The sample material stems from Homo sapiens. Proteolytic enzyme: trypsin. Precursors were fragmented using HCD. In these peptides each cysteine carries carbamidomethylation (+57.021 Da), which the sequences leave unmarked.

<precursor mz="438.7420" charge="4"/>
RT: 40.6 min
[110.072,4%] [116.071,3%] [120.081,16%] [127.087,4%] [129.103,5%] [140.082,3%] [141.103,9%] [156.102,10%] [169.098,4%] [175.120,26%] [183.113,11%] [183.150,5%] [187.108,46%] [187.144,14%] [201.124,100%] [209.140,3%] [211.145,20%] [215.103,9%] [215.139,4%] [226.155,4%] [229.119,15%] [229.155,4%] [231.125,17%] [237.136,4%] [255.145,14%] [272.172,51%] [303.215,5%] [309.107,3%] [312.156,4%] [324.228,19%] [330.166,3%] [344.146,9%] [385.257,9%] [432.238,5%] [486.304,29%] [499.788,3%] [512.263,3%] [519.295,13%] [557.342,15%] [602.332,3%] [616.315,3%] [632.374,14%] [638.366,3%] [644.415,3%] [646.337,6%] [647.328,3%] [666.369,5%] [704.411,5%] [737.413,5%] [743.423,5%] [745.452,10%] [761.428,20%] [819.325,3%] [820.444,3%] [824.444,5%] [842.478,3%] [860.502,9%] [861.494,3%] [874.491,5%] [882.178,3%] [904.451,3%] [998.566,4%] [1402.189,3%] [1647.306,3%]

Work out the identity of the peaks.
y(1) at 175.120, y(2) at 272.172, y(3) at 385.257, y(4) at 486.304, y(5) at 557.342, y(6) at 704.411, y(7) at 761.428, y(8) at 860.502, b(2) at 229.119, b(3) at 344.146, y(2)-NH3 at 255.145, y(7)-H2O at 743.423, a(2) at 201.124, internal-VS-H2O at 169.098, internal-IP-CO at 183.150, internal-VS at 187.108, internal-TI-CO at 187.144, internal-HV-CO at 209.140, internal-IP at 211.145, internal-DV at 215.103, internal-TI at 215.139, internal-PK at 226.155, internal-HV at 237.136, internal-PKHVGF at 666.369, immonium H at 110.072, immonium F at 120.081

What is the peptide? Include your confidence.
DIDVSPKHVGFATIPR
ID confidence: confident

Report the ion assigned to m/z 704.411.
m/z 704.411 is y(6): the last 6 residues (FATIPR), charge 1+.

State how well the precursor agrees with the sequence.
Calculation gives m/z 438.7414, hence an error of +1.3 ppm.